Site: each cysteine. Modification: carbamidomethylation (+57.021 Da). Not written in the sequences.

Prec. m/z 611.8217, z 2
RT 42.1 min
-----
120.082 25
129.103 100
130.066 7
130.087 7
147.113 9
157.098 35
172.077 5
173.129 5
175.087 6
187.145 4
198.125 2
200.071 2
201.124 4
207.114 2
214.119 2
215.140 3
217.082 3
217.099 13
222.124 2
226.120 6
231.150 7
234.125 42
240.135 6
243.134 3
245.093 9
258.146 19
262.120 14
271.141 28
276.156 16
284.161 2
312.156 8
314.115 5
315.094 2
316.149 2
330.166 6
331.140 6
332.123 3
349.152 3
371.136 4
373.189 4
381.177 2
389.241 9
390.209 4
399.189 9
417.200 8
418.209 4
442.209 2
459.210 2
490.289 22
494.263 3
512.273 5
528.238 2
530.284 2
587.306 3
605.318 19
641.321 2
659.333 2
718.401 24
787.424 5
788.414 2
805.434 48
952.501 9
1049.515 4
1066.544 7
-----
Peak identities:
  129.10 a2
  805.43 y7
  234.13 NF-CO internal
  157.10 b2
  271.14 b3
  120.08 imm. F
  718.40 y6
  490.29 y4
  605.32 y5
  258.15 y2-H2O
  276.16 y2
  262.12 NF internal
  389.24 y3
  952.50 y8
  147.11 y1
  417.20 SLDT internal
  312.16 LDT-H2O internal
  130.09 y1-NH3
  1066.54 y9
  330.17 LDT internal
  331.14 NFS-H2O internal
  787.42 y7-H2O
  173.13 SL-CO internal
  418.21 b4
  1049.52 y9-NH3
  187.15 TI-CO internal
  201.12 SL internal
  215.14 TI internal
  587.31 y5-H2O
  349.15 NFS internal
  217.08 DT internal
  243.13 IE internal
  316.15 SLD internal
  459.21 DTIE internal
  214.12 VN internal
  788.41 y7-NH3
Likeliest peptide: GVNFSLDTIEK
Estimated probability: 0.99
Modified residues: none
Elemental formula: C54H87N13O19
Calculated mass: 1221.6241 Da
Mass error: +3.9 ppm
Share of listed intensity explained: 81%
Bond coverage: 9 of 10
Measured neutral mass: 1221.629 Da

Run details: Sampled organism(s): Homo sapiens. enzyme=trypsin. Fragmentation used: HCD.